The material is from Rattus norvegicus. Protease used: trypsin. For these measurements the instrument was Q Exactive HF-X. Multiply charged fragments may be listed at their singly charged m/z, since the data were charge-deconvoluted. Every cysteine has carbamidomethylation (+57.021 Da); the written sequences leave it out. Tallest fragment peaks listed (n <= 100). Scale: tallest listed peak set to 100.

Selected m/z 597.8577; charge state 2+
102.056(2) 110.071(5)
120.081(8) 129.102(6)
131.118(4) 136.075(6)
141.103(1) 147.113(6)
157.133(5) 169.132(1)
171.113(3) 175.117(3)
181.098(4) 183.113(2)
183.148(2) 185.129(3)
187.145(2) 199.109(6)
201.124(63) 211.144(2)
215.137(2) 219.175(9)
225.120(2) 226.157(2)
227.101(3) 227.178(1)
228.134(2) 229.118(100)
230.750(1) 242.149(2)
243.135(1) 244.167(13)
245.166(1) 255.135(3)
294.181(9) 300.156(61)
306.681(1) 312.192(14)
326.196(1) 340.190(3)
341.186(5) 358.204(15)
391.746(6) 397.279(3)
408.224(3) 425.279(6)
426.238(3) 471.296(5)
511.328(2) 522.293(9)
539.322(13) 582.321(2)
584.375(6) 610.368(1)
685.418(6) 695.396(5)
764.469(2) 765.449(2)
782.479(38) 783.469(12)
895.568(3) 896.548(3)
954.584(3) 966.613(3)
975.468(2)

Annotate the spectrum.
147.113 → y1 +K
244.167 → y2 +P
358.204 → y3 +N
471.296 → y4 +L
584.375 → y5 +L
685.418 → y6 +T
782.479 → y7 +P
391.746 → y7++
895.568 → y8 +L
966.613 → y9 +A
229.118 → b2 +DL
300.156 → b3 +A
129.102 → y1-H2O
226.157 → y2-H2O
341.186 → y3-NH3
764.469 → y7-H2O
765.449 → y7-NH3
201.124 → a2
157.133 → int. LA-CO
171.113 → int. PT-CO
181.098 → int. PT-H2O
183.148 → int. LP-CO
185.129 → int. LA
187.145 → int. TL-CO
199.109 → int. PT
211.144 → int. LP
215.137 → int. TL
227.178 → int. LL
228.134 → int. LN
294.181 → int. LPT-H2O
312.192 → int. LPT
425.279 → int. LPTL
539.322 → int. PTLLN

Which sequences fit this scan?
DLALPTLLNPK
Reliability: 99%

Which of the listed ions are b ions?
b2 and b3.

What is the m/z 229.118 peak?
m/z 229.118: b2, the first 2 residues (DL), charge 1+.

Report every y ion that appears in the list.
y1, y2, y3, y4, y5, y6, y7, y8 and y9.